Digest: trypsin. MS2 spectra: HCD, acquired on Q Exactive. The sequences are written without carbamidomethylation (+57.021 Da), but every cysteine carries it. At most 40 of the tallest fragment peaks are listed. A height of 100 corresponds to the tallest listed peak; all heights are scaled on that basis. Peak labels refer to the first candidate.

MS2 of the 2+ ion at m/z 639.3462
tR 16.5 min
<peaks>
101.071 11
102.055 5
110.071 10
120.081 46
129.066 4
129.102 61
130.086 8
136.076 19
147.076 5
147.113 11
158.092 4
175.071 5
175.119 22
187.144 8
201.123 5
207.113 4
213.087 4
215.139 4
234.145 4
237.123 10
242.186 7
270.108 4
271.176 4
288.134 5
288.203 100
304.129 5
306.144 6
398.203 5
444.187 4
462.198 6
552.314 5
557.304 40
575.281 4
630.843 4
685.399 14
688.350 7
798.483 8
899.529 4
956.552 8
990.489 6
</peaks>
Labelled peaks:
288.203  y2
120.081  imm. F
557.304  y5
175.119  y1
685.399  y6
187.144  int TL-CO
956.552  y9
798.483  y7
242.186  int LK
990.489  b10
462.198  b5-H2O
306.144  int FGT
147.076  a2
288.134  int FGT-H2O
304.129  b3-H2O
552.314  y10^2+
175.071  b2
398.203  int KPGD
270.108  int PGD
575.281  b6-H2O
158.092  y1-NH3
271.176  y2-NH3
215.139  int TL
899.529  y8
Best candidate: SSFGTLKPGDLR, 99%
Formula: C56H92N16O18
Monoisotopic mass: 1276.6776 Da
Mass error: +0.2 ppm
Stretches of unproven order: P8-D10